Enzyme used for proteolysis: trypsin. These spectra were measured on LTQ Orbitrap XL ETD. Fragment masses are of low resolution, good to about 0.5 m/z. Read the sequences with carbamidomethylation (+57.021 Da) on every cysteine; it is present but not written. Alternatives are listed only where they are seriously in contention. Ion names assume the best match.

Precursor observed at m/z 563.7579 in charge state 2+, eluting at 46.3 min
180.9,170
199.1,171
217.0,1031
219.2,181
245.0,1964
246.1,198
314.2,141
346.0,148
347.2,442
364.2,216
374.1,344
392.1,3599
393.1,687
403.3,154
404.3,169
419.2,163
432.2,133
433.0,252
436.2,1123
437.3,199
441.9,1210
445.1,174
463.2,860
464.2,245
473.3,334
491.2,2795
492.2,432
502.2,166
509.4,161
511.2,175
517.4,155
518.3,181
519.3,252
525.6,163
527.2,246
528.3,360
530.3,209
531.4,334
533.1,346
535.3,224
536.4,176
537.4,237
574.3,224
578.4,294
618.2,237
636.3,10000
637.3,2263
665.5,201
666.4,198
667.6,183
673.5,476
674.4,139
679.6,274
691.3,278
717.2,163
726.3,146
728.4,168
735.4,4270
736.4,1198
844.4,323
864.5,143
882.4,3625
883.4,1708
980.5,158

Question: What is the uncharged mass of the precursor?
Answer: The expression (m/z − 1.00728) × 2 evaluates to 1125.501 Da.

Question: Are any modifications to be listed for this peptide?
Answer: Nope.

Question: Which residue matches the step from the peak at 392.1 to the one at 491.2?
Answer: That is a gap of 99.1, so it matches valine (V) (residue mass 99.1).

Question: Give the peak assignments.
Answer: 217.0 -> a2; 245.0 -> b2; 364.2 -> a3; 374.1 -> b3-H2O; 392.1 -> b3; 393.1 -> b3 isotope; 436.2 -> y3; 437.3 -> y3 isotope; 441.9 -> y7^2; 463.2 -> a4; 473.3 -> b4-H2O; 491.2 -> b4; 492.2 -> b4 isotope; 531.4 -> y4-H2O; 578.4 -> b5; 618.2 -> y5-H2O; 636.3 -> y5; 637.3 -> y5 isotope; 673.5 -> b6-H2O; 674.4 -> b6-H2O isotope; 691.3 -> b6; 735.4 -> y6; 736.4 -> y6 isotope; 882.4 -> y7; 883.4 -> y7 isotope

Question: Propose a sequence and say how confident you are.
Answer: DEFVSLCEK (99%)

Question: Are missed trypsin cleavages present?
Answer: There are none.

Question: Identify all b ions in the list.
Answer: b2, b3, b4, b5 and b6.